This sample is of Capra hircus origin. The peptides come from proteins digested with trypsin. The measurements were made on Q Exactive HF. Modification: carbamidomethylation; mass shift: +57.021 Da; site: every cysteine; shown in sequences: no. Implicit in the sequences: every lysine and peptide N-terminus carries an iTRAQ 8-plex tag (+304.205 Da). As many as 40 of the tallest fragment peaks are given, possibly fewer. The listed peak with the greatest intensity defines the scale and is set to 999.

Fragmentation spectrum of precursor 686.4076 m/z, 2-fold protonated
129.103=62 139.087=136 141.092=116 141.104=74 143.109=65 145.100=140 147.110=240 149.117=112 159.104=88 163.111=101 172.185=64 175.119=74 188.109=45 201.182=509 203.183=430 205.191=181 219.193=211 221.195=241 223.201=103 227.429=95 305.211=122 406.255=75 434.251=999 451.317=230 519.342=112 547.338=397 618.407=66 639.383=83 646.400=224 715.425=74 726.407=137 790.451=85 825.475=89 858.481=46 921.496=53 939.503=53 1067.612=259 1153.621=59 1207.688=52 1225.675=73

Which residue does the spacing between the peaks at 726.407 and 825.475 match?
Gap of 99.068 observed, consistent with residue mass 99.068 for valine (V).

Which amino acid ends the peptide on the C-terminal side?
Residue: lysine (K).

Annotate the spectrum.
mz,ion
451.317,y1
639.383,y3
726.407,y4
825.475,y5
434.251,b1
547.338,b2
646.400,b3
790.451,b5
921.496,b6
715.425,b4-H2O
406.255,a1
519.342,a2
618.407,a3
305.211,cleaved tag

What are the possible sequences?
EIVSGMK, probability 0.99

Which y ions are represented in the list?
y1, y3, y4 and y5.

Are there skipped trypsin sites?
No.

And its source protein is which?
Rho GDP-dissociation inhibitor 1 (ARHGDIA, A0A452FK82), residues 121 to 127.

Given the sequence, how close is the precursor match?
Compared with the calculated m/z (686.4099), the error amounts to -3.4 ppm.